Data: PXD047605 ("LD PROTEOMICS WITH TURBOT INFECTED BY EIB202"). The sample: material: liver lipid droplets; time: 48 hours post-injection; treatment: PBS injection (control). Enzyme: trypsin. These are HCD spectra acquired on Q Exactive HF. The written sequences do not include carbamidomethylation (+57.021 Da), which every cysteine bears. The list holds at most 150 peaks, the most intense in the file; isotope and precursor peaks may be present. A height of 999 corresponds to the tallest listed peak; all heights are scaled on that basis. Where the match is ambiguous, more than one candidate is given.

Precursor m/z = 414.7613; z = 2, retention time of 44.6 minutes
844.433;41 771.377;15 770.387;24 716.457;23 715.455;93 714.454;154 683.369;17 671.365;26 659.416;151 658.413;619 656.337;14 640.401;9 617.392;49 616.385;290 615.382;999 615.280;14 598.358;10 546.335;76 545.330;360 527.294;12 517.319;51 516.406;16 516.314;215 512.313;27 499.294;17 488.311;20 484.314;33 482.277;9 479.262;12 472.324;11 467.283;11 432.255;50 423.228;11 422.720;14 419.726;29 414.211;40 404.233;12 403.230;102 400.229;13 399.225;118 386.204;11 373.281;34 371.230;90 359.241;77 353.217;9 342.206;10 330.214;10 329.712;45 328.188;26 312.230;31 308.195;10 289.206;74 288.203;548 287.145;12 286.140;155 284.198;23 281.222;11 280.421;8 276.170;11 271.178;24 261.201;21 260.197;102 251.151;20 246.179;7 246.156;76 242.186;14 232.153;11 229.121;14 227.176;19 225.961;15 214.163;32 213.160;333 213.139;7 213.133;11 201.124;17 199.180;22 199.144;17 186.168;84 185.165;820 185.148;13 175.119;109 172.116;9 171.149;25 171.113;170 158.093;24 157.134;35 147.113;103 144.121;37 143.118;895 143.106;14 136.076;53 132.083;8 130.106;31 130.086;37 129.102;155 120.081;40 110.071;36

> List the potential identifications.
GIIGDIIK
Certainty: firm
Lower-ranked matches: none

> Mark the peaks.
| m/z | ion |
|---|---|
| 147.113 | y1 |
| 260.197 | y2 |
| 373.281 | y3 |
| 488.311 | y4 |
| 545.330 | y5 |
| 658.413 | y6 |
| 329.712 | y6²⁺ |
| 171.113 | b2 |
| 284.198 | b3 |
| 129.102 | y1-H2O |
| 130.086 | y1-NH3 |
| 242.186 | y2-H2O |
| 640.401 | y6-H2O |
| 143.118 | a2 |
| 286.140 | IGD internal |
| 399.225 | IIGD internal |
| 130.106 | y1-H2O iso1 |
| 144.121 | a2 iso1 |
| 172.116 | b2 iso1 |
| 261.201 | y2 iso1 |
| 287.145 | IGD internal iso1 |
| 330.214 | y6²⁺ iso1 |
| 400.229 | IIGD internal iso1 |
| 546.335 | y5 iso1 |
| 659.416 | y6 iso1 |

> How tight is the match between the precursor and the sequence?
Taking 414.7631 as the calculated m/z, the error equals -4.3 ppm.

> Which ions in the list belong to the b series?
b2 and b3.

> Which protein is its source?
Nucleoside diphosphate kinase (F2P81_021904, A0A2U9CKS6), residues 42 to 49 (shared; other genes: 3).

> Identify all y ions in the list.
y1, y2, y3, y4, y5 and y6.